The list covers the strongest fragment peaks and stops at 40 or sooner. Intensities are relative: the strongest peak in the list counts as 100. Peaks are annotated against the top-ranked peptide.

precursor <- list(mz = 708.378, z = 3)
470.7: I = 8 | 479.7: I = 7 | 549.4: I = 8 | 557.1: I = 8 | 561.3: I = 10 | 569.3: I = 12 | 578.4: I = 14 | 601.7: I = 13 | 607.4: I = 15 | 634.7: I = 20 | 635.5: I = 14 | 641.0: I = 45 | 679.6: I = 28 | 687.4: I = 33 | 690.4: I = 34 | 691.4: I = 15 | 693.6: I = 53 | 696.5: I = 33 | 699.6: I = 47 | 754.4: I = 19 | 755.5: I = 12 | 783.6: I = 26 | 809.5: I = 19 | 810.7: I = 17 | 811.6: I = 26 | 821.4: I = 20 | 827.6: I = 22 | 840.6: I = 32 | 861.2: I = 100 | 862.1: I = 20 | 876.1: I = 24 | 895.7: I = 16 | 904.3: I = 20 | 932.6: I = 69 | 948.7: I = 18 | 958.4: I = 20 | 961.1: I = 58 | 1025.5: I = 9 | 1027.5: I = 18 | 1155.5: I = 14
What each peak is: nothing assigned
Best match: no reliable match

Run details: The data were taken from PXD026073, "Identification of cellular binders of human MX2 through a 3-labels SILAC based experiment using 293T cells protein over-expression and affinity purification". The sample was sourced from Homo sapiens. The sample: strain: 293T; material: cell lysate; extract: streptavidin affinity purification. Cleaved with trypsin. Acquisition was done on LTQ Orbitrap Velos. Fragment m/z values are accurate only to about 0.5.